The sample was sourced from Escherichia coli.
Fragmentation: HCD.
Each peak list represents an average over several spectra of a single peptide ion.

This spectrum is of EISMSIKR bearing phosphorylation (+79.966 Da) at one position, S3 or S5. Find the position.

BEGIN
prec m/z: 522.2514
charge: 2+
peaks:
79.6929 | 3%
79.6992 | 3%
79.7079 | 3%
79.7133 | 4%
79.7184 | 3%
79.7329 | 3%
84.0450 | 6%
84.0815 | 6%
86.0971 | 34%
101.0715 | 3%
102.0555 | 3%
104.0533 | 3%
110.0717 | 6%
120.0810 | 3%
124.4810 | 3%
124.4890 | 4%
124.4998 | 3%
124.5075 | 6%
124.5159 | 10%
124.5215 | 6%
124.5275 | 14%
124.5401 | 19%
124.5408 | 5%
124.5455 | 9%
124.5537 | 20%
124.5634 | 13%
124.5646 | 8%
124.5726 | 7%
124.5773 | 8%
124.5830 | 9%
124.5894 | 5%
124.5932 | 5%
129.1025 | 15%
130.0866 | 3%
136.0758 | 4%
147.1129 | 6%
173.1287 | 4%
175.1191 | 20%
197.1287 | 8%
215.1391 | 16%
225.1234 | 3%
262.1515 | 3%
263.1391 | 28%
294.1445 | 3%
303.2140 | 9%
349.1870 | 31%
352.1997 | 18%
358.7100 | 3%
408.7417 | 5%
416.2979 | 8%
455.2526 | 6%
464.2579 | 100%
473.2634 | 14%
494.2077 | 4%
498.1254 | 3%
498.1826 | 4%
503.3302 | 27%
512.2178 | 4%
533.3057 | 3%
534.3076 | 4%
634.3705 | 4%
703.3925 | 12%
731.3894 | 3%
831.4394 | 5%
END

Placement on S3 fits y4 at 503.3302 and y5 at 634.3705; placement on S5 does not. Site assignment: S3 (EIS(+79.97)MSIKR).

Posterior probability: 0.99
What each peak is: 84.0450 imm(E-H2O), 84.0815 imm(K-NH3), 86.0971 imm(L/I), 102.0555 a1, 104.0533 imm(M), 175.1191 y1, 215.1391 a2, 225.1234 b2-H2O, 303.2140 y2, 352.1997 y6-H3PO4 2+, 408.7417 y7-H3PO4 2+, 416.2979 y3, 473.2634 p-H3PO4 2+, 503.3302 y4, 634.3705 y5, 703.3925 y6-H3PO4